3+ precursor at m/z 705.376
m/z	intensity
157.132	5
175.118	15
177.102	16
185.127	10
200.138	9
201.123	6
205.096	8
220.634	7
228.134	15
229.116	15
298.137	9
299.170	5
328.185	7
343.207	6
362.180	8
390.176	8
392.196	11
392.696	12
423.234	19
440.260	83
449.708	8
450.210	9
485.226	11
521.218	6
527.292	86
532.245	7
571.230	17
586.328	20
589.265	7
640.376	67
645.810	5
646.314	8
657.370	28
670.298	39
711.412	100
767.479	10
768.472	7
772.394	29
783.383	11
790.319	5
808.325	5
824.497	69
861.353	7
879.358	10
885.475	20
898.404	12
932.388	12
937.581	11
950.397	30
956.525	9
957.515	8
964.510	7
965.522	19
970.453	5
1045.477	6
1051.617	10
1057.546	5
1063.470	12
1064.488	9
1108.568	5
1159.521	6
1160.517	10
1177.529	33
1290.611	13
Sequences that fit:
  GFGGAMTDAAALNILALSPPAR | 99%
Chemical formula: C93H152N26O28S
Explained intensity: 65%
Cleavages seen: 15 of 21
From protein: Glucosylceramidase (GBA1, A0A8C0PPX6)
Precursor neutral mass: 2113.106 Da
Order taken from the database: G1-F2, G3-A5, T7-A9, P20-A21
Labelled peaks:
157.132	5	internal AL-28
175.118	15	y1
177.102	16	a2
185.127	10	internal AL
200.138	9	internal LN-28
201.123	6	internal LS
205.096	8	b2
220.634	7	y4^2+
228.134	15	internal LN
229.116	15	none
298.137	9	none
299.170	5	internal ALN
328.185	7	none
343.207	6	y3
362.180	8	a5
390.176	8	b5
392.196	11	none
392.696	12	none
423.234	19	y4-17
440.260	83	y4
449.708	8	none
450.210	9	none
485.226	11	none
521.218	6	b6
527.292	86	y5
532.245	7	none
571.230	17	none
586.328	20	none
589.265	7	none
640.376	67	y6
645.810	5	none
646.314	8	none
657.370	28	none
670.298	39	none
711.412	100	y7
767.479	10	none
768.472	7	none
772.394	29	none
783.383	11	none
790.319	5	b9-18
808.325	5	b9
824.497	69	y8
861.353	7	b10-18
879.358	10	b10
885.475	20	none
898.404	12	none
932.388	12	b11-18
937.581	11	y9
950.397	30	b11
956.525	9	none
957.515	8	none
964.510	7	none
965.522	19	none
970.453	5	none
1045.477	6	b12-18
1051.617	10	y10
1057.546	5	precursor^2+
1063.470	12	none
1064.488	9	none
1108.568	5	none
1159.521	6	b13-18
1160.517	10	none
1177.529	33	b13
1290.611	13	b14

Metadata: Derived from Canis lupus lupus. Experimental condition: material: periodontal ligament stem cells. The digesting enzyme was trypsin. Instrument: Q Exactive.